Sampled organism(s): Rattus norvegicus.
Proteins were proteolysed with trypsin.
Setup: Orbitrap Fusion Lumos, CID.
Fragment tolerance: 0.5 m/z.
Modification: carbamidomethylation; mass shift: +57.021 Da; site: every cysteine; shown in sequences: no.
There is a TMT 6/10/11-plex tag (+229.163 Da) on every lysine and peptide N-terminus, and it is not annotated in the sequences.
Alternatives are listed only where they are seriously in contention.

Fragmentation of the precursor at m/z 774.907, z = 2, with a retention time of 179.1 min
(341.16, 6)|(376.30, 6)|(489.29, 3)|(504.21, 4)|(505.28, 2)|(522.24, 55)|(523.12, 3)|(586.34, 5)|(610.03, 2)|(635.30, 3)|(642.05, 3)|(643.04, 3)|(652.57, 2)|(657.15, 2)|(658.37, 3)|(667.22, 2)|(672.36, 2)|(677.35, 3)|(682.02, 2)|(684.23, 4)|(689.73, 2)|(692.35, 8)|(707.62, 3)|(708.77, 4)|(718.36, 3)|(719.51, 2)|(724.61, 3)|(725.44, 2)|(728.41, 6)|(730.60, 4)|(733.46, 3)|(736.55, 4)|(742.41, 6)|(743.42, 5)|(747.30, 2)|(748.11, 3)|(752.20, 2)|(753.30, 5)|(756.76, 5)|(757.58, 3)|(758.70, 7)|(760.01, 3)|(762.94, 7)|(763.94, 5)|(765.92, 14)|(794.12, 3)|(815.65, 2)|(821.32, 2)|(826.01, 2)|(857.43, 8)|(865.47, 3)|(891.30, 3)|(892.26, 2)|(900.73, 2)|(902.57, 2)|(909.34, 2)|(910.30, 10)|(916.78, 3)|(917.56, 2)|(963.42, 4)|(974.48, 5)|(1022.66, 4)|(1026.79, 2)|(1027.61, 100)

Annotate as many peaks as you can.
504.21 y4-H2O, 522.24 y4, 523.12 y4 isotope, 586.34 b4, 635.30 y5, 692.35 y6, 728.41 b6, 765.92 prec-H2O^2+, 821.32 y7, 857.43 b7, 963.42 y9, 1027.61 b9

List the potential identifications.
- SLGVAAEGIPDQY [99%]

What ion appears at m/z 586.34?
At m/z 586.34 the ion is b4, which denotes the first 4 residues (SLGV), charge 1+.

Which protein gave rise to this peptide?
Glycine N-methyltransferase (Gnmt, P13255), residues 10 to 22.